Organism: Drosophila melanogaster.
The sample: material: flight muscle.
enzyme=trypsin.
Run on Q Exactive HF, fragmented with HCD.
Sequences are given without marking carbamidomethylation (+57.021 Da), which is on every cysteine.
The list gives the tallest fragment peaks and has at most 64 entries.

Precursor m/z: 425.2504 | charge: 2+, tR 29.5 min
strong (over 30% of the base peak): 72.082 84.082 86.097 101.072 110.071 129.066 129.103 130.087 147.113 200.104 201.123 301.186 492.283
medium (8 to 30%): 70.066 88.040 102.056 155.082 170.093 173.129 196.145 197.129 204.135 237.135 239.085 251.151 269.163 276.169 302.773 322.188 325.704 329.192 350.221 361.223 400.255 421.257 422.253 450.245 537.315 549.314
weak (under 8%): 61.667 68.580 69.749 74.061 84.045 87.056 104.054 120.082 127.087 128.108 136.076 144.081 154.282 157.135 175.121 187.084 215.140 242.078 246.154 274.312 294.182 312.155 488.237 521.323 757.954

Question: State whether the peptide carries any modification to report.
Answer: Negative.

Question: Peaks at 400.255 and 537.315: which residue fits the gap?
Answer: The residue matching the gap of 137.060 is histidine (H), residue mass 137.059.

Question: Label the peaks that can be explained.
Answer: 70.07 imm(P), 72.08 imm(V), 84.08 imm(K-NH3), 86.10 imm(L/I), 101.07 a2, 110.07 imm(H), 127.09 PG-CO internal, 129.07 b2, 129.10 y1-H2O, 130.09 y1-NH3, 147.11 y1, 155.08 PG internal, 197.13 VP internal, 200.10 b3, 204.14 y2, 237.14 HV internal, 251.15 LH internal, 269.16 y5(2+), 301.19 y3, 322.19 ALH internal, 325.70 y6(2+), 350.22 LHV internal, 361.22 y7(2+), 400.26 y4, 421.26 ALHV internal, 422.25 a5, 450.25 b5, 521.32 a6, 537.32 y5, 549.31 b6

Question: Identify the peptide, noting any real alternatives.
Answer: GAALHVPGK 99%

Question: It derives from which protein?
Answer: AaRS-interacting multifunctional protein 1 (AIMP1, A1Z7K8), residues 301 to 309.

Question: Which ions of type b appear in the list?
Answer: b2, b3, b5 and b6.

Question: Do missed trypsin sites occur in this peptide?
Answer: There are none.